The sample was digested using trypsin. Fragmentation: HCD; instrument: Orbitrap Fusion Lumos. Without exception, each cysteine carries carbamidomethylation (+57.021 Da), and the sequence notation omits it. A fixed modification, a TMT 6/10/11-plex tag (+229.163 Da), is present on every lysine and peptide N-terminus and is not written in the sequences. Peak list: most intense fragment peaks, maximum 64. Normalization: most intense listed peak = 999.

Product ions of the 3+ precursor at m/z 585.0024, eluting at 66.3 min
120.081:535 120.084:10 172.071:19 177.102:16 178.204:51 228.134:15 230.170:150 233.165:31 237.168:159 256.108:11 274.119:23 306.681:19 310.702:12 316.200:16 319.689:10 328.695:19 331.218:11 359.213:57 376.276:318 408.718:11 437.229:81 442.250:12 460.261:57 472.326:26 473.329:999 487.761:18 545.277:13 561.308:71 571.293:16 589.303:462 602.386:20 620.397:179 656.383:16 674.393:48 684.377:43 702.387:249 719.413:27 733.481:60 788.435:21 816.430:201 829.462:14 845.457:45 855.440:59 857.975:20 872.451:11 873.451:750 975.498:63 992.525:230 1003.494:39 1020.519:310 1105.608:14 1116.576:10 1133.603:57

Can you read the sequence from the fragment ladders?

A precursor at m/z 585.0024 with charge 3+ means a neutral mass of 1751.985 Da.

With water plus a proton (19.018) as the starting point, the y ladder from the C-terminus reads:
y1 376.276: +357.258 = K(+229.16)
y2 473.329: +97.053 = P
y3 620.397: +147.068 = F
y4 733.481: +113.084 = L/I
Gap between the last y ion and the whole peptide (MH+): 1019.51 = an open gap

b series, N-terminal end first, starting from the mass of a proton (1.007):
b1 359.213: +358.206 = E with the terminal +229.16
b2 460.261: +101.048 = T
b3 589.303: +129.042 = E
b4 702.387: +113.084 = L/I
b5 816.430: +114.043 = N
b6 873.451: +57.021 = G
b7 1020.519: +147.068 = F
b8 1133.603: +113.084 = L/I
Final b -> MH+ less water: 601.38 = an open gap

Record: peptide ETEINGFLFPK, matched; mass 1751.986 Da, calculated. Telling L from I takes more than these masses.

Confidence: 0.99
Ion assignments: 473.329 = y_2 | 873.451 = b_6 | 120.081 = imm(F) | 589.303 = b_3 | 376.276 = y_1 | 1020.519 = b_7 | 702.387 = b_4 | 992.525 = a_7 | 816.430 = b_5 | 620.397 = y_3 | 237.168 = y_2++ | 230.170 = whole tag | 561.308 = a_3 | 733.481 = y_4 | 855.440 = b_6-H2O | 1133.603 = b_8 | 460.261 = b_2 | 359.213 = b_1 | 674.393 = a_4 | 845.457 = a_6 | 684.377 = b_4-H2O | 1003.494 = b_7-NH3 | 788.435 = a_5 | 602.386 = y_3-H2O | 172.071 = NG internal | 571.293 = b_3-H2O | 228.134 = IN internal | 1105.608 = a_8 | 442.250 = b_2-H2O | 310.702 = y_3++ | 331.218 = a_1 | 1116.576 = b_8-NH3